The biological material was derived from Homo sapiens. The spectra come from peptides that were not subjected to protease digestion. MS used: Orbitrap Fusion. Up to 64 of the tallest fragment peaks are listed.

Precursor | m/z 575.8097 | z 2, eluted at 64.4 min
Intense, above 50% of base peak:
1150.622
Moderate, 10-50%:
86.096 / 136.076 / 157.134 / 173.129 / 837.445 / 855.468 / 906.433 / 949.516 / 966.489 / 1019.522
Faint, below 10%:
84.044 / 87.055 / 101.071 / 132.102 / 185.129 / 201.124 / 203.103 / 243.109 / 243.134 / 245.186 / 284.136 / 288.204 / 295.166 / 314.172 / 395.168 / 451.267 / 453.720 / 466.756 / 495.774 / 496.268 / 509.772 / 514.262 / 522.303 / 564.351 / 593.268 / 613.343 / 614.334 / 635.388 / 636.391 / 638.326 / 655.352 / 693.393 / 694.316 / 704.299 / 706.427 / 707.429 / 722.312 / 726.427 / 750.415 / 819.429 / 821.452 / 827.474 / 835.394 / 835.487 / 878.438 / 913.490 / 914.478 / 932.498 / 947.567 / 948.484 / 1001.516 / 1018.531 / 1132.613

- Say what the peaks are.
  y1+ +L 132.102; y2+ +L 245.186; y5+ +RYE 693.393; y6+ +G 750.415; y7+ +S 837.445; y8+ +E 966.489; b2+ +AL 185.129; b3+ +E 314.172; b8+ 906.433; b8++ 453.720; b9+ +L 1019.522; y7-H2O+ 819.429; y8-H2O+ 948.484; a2+ 157.134; a8+ 878.438; immonium E-H2O 84.044; immonium L/I 86.096; immonium Y 136.076

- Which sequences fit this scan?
  ALESGRYELL
Chance of being right: 0.99
Probably co-isolated: SLNQAALYRL, 2+, precursor 574.83. Ions: b2+ 201.124; y2+ 288.204; y3+ 451.267; b5+ 514.262; y4+ 564.351; y5+ 635.388; y6+ 706.427